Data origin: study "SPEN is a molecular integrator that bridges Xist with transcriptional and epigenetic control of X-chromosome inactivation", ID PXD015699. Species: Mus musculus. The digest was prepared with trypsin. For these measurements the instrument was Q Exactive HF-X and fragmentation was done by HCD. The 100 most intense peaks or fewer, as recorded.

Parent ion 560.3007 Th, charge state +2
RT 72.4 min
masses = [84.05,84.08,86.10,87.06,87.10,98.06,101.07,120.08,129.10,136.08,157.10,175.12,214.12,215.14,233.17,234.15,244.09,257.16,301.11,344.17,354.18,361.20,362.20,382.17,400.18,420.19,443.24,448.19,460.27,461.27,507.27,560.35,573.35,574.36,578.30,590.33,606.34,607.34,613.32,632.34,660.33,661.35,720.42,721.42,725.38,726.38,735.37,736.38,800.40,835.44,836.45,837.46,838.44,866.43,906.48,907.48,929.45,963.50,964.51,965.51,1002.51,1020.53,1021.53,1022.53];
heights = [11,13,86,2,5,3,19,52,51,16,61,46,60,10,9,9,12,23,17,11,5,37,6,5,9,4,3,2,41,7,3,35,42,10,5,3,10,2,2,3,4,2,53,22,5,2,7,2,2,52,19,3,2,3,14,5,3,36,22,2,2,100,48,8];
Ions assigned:
* 175.12 = y1 +R
* 361.20 = y2 +W
* 460.27 = y3 +V
* 573.35 = y4 +L
* 720.42 = y5 +F
* 835.44 = y6 +D
* 906.48 = y7 +A
* 963.50 = y8 +G
* 1020.53 = y9 +G
* 157.10 = b2 +VG
* 214.12 = b3 +G
* 400.18 = b5 +AD
* 660.33 = b7 +FL
* 344.17 = y2-NH3
* 443.24 = y3-NH3
* 1002.51 = y9-H2O
* 382.17 = b5-H2O
* 129.10 = a2
* 632.34 = a7
* 244.09 = int(GAD)
* 301.11 = int(GGAD)
* 86.10 = immonium L/I
* 120.08 = immonium F
* 87.10 = immonium L/I isotope
* 362.20 = y2 isotope
* 461.27 = y3 isotope
* 574.36 = y4 isotope
* 721.42 = y5 isotope
* 836.45 = y6 isotope
* 837.46 = y6 2nd isotope
* 907.48 = y7 isotope
* 964.51 = y8 isotope
* 965.51 = y8 2nd isotope
* 1021.53 = y9 isotope
* 1022.53 = y9 2nd isotope
Sequences that fit:
#1 VGGADFLVWR [secure]
Mods: none; Elemental formula: C53H78N14O13; Theoretical neutral mass: 1118.5873 Da; Precursor error: -0.4 ppm; Matched intensity: 82%; Bond coverage: 9 of 9; From protein: Inner nuclear membrane protein Man1 (Lemd3, Q9WU40); Location: 747-756; Species: Mus musculus; Neutral mass: 1118.587 Da; Stretches of unproven order: none